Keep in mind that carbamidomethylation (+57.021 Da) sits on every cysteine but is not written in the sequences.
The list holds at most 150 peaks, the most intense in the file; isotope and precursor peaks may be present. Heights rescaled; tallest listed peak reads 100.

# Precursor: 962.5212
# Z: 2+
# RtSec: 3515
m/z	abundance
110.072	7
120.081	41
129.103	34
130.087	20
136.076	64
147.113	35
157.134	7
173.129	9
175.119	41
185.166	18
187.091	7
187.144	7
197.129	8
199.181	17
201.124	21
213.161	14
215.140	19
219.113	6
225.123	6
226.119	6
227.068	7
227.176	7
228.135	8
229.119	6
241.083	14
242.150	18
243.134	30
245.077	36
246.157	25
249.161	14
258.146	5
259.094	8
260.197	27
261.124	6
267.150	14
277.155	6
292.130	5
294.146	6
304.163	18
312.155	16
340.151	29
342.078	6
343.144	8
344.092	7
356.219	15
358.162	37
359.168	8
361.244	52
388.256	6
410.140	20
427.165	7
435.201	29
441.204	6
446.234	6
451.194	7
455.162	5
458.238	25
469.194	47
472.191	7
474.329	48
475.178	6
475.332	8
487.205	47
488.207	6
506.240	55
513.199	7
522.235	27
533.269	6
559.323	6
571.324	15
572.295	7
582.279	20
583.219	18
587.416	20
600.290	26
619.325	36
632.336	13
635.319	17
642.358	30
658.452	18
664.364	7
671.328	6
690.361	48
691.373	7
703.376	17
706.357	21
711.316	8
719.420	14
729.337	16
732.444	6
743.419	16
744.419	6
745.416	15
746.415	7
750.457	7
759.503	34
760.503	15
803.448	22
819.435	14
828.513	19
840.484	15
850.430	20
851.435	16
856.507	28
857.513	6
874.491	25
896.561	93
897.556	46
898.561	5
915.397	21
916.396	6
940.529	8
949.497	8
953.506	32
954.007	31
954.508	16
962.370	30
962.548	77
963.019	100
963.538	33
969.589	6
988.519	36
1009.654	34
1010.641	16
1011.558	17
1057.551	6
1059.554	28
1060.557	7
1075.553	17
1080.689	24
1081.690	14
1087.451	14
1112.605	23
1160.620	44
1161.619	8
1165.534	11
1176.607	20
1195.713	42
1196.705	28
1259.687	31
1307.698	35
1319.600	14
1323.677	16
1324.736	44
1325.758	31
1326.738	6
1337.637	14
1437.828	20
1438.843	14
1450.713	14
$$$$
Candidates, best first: {"EDLELEDAIHTAILTLK": 0.99}
Formula: C85H142N20O30
Monoisotopic mass: 1923.0201 Da
Precursor mass error: +4.0 ppm
Intensity explained: 43%
Organism: Homo sapiens
Stretches of unproven order: E1-D2
Peak labels: y1 147.113, y2 260.197, y3 361.244, y4 474.329, y5 587.416, y6 658.452, y7 759.503, y8 896.561, y9 1009.654, y10 1080.689, y11 1195.713, y12 1324.736, y13 1437.828, y13^2 719.420, y15^2 840.484, b2 245.077, b3 358.162, b4 487.205, b5 600.290, b6 729.337, b8 915.397, b10 1165.534, b12 1337.637, b13 1450.713, y1-18 129.103, y1-17 130.087, b2-18 227.068, b3-18 340.151, b4-18 469.194, b5-18 582.279, b6-18 711.316, b12-18 1319.600, a5 572.295, parent-18^2 953.506, internal-LT-28 187.144, internal-LT-18 197.129, internal-IL-28 199.181, internal-DL-28 201.124, internal-LT 215.140, internal-LE-18 225.123, internal-IL 227.176, internal-DL 229.119, internal-LE 243.134, internal-LEL 356.219, immonium H 110.072, b3 iso1 359.168, y4 iso1 475.332, b4 iso1 488.207, y7 iso1 760.503, y8 iso1 897.556, y8 iso2 898.561, b8 iso1 916.396, parent-18^2 iso1 954.007, parent-18^2 iso2 954.508, y10 iso1 1081.690, y13 iso1 1438.843

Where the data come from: Sample organism: Homo sapiens. Dissociation method: HCD.